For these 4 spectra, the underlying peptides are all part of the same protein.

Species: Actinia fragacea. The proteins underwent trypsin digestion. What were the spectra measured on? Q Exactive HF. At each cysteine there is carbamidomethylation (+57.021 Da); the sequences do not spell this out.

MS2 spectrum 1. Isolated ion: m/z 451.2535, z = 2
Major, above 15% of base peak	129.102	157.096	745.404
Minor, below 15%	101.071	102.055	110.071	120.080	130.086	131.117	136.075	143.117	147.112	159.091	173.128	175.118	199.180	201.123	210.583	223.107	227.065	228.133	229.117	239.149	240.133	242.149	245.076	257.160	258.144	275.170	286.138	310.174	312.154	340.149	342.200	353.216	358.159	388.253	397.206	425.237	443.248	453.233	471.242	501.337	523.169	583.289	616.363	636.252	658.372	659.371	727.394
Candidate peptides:
1. GVEDLLQK, probability 0.99
Peak labels: 147.112 is y1, 275.170 is y2, 388.253 is y3, 501.337 is y4, 616.363 is y5, 745.404 is y6, 157.096 is b2, 286.138 is b3, 130.086 is y1-NH3, 257.160 is y2-H2O, 727.394 is y6-H2O, 129.102 is a2, 258.144 is a3, 201.123 is int(VE-CO), 227.065 is int(ED-H2O), 229.117 is int(VE), 242.149 is int(LQ), 245.076 is int(ED), 340.149 is int(EDL-H2O), 342.200 is int(DLL), 358.159 is int(EDL), 471.242 is int(EDLL), 101.071 is immonium Q, 102.055 is immonium E

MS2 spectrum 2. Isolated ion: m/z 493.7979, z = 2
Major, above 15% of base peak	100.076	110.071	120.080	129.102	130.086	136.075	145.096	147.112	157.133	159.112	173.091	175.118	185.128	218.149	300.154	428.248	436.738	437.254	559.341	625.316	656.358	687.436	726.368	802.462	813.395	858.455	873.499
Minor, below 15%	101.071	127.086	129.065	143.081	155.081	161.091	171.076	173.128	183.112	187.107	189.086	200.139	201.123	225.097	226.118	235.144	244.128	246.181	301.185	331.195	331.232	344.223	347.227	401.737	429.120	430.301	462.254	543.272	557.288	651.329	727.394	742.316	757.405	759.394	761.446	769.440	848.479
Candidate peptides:
1. IADKEVIAK, probability 0.99
Peak labels: 147.112 is y1, 218.149 is y2, 331.232 is y3, 430.301 is y4, 559.341 is y5, 687.436 is y6, 344.223 is y6^2+, 802.462 is y7, 401.737 is y7^2+, 873.499 is y8, 437.254 is y8^2+, 185.128 is b2, 300.154 is b3, 428.248 is b4, 557.288 is b5, 656.358 is b6, 769.440 is b7, 129.102 is y1-H2O, 130.086 is y1-NH3, 200.139 is y2-H2O, 201.123 is y2-NH3, 157.133 is a2, 244.128 is int(DK)

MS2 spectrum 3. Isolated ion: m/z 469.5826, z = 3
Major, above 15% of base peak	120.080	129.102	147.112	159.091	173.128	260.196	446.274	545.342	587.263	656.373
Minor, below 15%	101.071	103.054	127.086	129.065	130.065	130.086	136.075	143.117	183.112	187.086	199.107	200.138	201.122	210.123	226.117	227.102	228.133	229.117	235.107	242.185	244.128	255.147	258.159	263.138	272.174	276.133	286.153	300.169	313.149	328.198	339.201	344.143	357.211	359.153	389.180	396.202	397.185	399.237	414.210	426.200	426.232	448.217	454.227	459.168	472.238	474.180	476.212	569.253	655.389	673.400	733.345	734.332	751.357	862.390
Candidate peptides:
1. KDLDDFQVWLK, probability 0.99
Peak labels: 147.112 is y1, 260.196 is y2, 446.274 is y3, 545.342 is y4, 673.400 is y5, 244.128 is b2, 357.211 is b3, 472.238 is b4, 587.263 is b5, 734.332 is b6, 862.390 is b7, 129.102 is y1-H2O, 130.086 is y1-NH3, 242.185 is y2-H2O, 656.373 is y5-NH3, 226.117 is b2-H2O, 227.102 is b2-NH3, 339.201 is b3-H2O, 454.227 is b4-H2O, 569.253 is b5-H2O, 359.153 is b6-NH3^2+, 200.138 is int(QV-CO), 201.122 is int(DL-CO), 228.133 is int(QV), 229.117 is int(DL), 258.159 is int(VW-CO), 272.174 is int(WL-CO), 276.133 is int(FQ), 286.153 is int(VW), 300.169 is int(WL), 344.143 is int(DLD), 399.237 is int(VWL), 414.210 is int(QVW), 459.168 is int(DLDD), 101.071 is immonium Q, 120.080 is immonium F, 159.091 is immonium W

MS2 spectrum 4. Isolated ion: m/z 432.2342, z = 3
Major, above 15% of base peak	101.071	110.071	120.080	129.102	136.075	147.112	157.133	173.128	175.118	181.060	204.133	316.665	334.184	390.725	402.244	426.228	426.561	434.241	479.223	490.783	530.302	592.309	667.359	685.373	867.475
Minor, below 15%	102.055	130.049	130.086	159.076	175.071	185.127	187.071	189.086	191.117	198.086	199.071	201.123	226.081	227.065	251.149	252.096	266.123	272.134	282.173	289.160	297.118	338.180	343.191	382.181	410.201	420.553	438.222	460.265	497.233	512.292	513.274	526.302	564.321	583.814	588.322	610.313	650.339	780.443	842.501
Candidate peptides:
1. QDALSLHQLNR, probability 0.99
Peak labels: 175.118 is y1, 289.160 is y2, 402.244 is y3, 530.302 is y4, 667.359 is y5, 334.184 is y5^2+, 780.443 is y6, 390.725 is y6^2+, 867.475 is y7, 434.241 is y7^2+, 490.783 is y8^2+, 526.302 is y9^2+, 583.814 is y10^2+, 272.134 is y2-NH3, 512.292 is y4-H2O, 513.274 is y4-NH3, 650.339 is y5-NH3, 226.081 is b2-H2O, 227.065 is b2-NH3, 297.118 is b3-H2O, 410.201 is b4-H2O, 497.233 is b5-H2O, 610.313 is b6-H2O, 438.222 is b8-H2O^2+, 101.071 is a1, 426.228 is p-H2O^3+, 157.133 is int(AL-CO), 159.076 is int(DA-CO), 173.128 is int(LS-CO), 185.127 is int(AL), 187.071 is int(DA), 201.123 is int(LS), 251.149 is int(LH), 266.123 is int(HQ), 338.180 is int(SLH), 110.071 is immonium H, 426.561 is p-H2O^3+ iso1

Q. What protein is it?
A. Spectrin beta chain (LOC116290061, A0A6P8HCV3, Actinia tenebrosa).